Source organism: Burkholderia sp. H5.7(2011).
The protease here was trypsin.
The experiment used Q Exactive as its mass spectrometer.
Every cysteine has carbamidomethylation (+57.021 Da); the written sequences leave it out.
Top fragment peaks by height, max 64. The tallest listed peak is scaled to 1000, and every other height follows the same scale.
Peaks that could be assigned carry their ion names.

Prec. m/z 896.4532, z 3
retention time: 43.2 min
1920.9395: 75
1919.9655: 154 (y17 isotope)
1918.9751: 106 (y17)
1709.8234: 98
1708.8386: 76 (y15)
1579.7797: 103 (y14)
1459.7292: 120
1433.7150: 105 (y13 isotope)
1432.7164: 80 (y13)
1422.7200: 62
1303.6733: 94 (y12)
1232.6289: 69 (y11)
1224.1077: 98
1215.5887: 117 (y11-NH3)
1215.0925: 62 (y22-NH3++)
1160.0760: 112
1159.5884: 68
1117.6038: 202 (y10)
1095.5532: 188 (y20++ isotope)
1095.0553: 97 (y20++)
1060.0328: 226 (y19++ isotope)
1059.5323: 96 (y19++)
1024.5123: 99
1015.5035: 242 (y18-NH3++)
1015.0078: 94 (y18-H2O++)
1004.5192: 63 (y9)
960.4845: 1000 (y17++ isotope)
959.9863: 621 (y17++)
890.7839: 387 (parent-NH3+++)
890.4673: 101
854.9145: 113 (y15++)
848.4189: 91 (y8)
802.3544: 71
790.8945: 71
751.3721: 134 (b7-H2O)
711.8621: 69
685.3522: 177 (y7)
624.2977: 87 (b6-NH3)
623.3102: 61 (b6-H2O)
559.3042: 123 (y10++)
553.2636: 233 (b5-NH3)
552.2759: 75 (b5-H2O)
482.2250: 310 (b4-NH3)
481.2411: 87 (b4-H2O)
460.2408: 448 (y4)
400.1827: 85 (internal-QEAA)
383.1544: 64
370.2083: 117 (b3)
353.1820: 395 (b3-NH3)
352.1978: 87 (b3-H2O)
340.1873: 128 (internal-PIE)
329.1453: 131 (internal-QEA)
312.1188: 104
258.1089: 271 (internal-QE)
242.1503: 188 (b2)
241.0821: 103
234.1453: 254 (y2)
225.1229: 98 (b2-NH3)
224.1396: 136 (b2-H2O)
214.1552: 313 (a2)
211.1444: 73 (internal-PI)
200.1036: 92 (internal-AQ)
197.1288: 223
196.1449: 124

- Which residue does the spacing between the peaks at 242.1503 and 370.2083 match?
  gap=128.0580; residue=glutamine (Q); residue mass=128.0586

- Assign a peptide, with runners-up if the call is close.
  QLQEAAQPIEFEADLRYPGAPESK - near certain

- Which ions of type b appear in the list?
  b2 and b3.

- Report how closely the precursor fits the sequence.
  The calculated m/z is 896.4486, so the error is +5.2 ppm.

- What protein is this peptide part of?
  Phytanoyl-CoA dioxygenase (WT26_19910, A0A1B4PW33, Burkholderia cepacia), residues 43 to 66; number of other genes with the same peptide: 10.

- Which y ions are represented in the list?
  y2, y4, y7, y8, y9, y10, y11, y12, y13, y14, y15, y17, y19 and y20.